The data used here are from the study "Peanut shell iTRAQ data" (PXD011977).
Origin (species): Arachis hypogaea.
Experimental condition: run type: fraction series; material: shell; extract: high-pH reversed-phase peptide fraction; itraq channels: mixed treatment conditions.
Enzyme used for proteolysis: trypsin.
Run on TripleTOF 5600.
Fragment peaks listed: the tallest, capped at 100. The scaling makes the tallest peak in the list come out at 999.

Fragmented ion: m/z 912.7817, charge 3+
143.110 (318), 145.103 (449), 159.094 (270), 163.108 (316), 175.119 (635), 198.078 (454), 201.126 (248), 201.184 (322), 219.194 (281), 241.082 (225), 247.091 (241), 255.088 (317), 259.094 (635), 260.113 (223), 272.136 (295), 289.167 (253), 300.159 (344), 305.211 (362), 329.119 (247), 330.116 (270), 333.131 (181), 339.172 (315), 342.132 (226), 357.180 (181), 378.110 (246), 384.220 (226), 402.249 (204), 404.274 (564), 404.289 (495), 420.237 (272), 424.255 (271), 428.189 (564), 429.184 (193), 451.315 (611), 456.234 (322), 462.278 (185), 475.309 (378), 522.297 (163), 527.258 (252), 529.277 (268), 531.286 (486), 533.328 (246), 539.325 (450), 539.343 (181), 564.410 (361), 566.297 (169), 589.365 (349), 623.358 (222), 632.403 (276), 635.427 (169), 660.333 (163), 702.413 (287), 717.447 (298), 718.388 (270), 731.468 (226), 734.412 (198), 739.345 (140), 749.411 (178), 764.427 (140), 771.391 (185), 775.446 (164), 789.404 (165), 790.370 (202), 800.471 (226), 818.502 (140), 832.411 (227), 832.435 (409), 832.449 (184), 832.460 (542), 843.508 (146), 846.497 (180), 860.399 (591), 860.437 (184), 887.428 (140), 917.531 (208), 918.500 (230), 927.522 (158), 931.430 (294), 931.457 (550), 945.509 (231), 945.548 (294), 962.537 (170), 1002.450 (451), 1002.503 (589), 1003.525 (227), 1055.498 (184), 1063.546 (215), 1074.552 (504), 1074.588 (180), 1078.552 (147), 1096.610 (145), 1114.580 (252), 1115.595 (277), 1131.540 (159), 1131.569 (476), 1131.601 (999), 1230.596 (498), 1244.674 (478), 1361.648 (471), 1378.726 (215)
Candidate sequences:
1. [iTRAQ8plex]-VANENIEGLMMDIAAAEEEINR 99%
Theoretical neutral mass: 2735.3413 Da | Precursor error: -6.6 ppm | Cleavages seen: 21 of 21 | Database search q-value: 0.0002 | Measured neutral mass: 2735.323 Da | Residues whose order the peaks leave open: none
Fragment matches:
  175.119 y1
  272.136 y2-NH3
  289.167 y2
  300.159 IEG internal
  305.211 whole tag
  339.172 ENI-H2O internal
  357.180 ENI internal
  402.249 y3
  404.274 b1
  475.309 b2
  531.286 y4
  589.365 b3
  660.333 y5
  718.388 b4
  771.391 y6-H2O
  789.404 y6
  832.449 b5
  860.399 y7
  887.428 y16-H2O++
  917.531 a6
  927.522 b6-H2O
  931.457 y8
  945.548 b6
  1002.503 y9
  1074.588 b7
  1114.580 b8-NH3
  1115.595 y10
  1131.540 y20++
  1131.601 b8
  1230.596 y11
  1244.674 b9
  1361.648 y12